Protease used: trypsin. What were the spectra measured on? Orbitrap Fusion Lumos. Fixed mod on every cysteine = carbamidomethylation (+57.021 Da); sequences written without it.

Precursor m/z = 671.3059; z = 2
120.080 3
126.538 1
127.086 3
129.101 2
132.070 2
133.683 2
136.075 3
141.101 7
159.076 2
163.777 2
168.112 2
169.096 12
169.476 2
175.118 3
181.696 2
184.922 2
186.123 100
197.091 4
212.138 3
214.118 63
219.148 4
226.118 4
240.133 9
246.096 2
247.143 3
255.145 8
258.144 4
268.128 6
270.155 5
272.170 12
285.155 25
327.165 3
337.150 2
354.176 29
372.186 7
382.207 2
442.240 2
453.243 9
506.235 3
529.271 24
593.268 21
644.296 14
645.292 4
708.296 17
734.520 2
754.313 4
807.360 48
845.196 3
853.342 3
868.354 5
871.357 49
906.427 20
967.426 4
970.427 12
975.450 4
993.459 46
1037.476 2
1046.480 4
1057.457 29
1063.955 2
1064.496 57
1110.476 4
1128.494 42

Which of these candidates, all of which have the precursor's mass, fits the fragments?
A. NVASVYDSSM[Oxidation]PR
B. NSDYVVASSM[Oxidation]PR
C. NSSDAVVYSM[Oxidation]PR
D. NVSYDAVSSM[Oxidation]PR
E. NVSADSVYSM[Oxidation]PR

Selected: A, NVASVYDSSM[Oxidation]PR. Totals of matched b and y ions: 12 for A, 4 for B, 3 for C, 6 for D and 7 for E.

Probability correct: 99%
Labelled peaks: 175.118 y1 +R, 272.170 y2 +P, 506.235 y4 +SM[Oxidation], 593.268 y5 +S, 708.296 y6 +D, 871.357 y7 +Y, 970.427 y8 +V, 1057.457 y9 +S, 1128.494 y10 +A, 214.118 b2 +NV, 285.155 b3 +A, 372.186 b4 +S, 255.145 y2-NH3, 442.240 y4-CH4SO, 529.271 y5-CH4SO, 644.296 y6-CH4SO, 807.360 y7-CH4SO, 853.342 y7-H2O, 906.427 y8-CH4SO, 993.459 y9-CH4SO, 1064.496 y10-CH4SO, 1110.476 y10-H2O, 197.091 b2-NH3, 268.128 b3-NH3, 354.176 b4-H2O, 453.243 b5-H2O, 186.123 a2, 159.076 int AS, 240.133 int VAS-H2O, 258.144 int VAS, 136.075 immonium Y